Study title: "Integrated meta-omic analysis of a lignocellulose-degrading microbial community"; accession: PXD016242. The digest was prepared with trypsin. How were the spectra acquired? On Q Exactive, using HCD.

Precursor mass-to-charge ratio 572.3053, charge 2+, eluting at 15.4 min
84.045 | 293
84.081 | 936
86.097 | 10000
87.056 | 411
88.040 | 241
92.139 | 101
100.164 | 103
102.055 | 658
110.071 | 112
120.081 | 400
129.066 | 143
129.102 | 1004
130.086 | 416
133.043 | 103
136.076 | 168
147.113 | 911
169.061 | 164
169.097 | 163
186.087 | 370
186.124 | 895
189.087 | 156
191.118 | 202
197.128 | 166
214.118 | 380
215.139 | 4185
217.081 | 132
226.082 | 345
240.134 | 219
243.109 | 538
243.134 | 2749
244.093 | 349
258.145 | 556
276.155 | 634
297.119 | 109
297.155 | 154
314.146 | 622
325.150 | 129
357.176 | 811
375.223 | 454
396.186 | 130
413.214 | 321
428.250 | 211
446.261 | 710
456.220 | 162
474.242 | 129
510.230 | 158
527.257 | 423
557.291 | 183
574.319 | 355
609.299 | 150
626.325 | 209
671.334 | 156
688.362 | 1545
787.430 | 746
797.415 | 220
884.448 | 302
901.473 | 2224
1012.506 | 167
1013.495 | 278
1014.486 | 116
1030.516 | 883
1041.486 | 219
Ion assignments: 84.045 immonium E-H2O | 84.081 immonium K-NH3 | 86.097 immonium L/I | 87.056 immonium N | 102.055 immonium E | 129.102 y1-H2O+ | 130.086 y1-NH3+ | 147.113 y1+ | 186.124 int NV-CO | 214.118 int NV | 215.139 a2+ | 226.082 int EN-H2O | 243.109 int NQ | 243.134 b2+ | 244.093 int EN | 258.145 y2-H2O+ | 276.155 y2+ | 314.146 int NQA | 357.176 b3+ | 375.223 y3+ | 413.214 int VNQA | 428.250 y4-H2O+ | 446.261 y4+ | 456.220 int NVNQ | 557.291 y5-NH3+ | 574.319 y5+ | 671.334 y6-NH3+ | 688.362 y6+ | 787.430 y7+ | 884.448 y8-NH3+ | 901.473 y8+ | 1012.506 y9-H2O+ | 1013.495 y9-NH3+ | 1030.516 y9+
Assignment: IENVNQAVEK
Assignment confidence: very high
Modifications: none
Calculated monoisotopic mass: 1142.5932 Da
Error: +2.5 ppm
Share of listed intensity explained: 87%
Backbone bonds with an ion: 9 of 9
Protein's organism: Acetivibrio thermocellus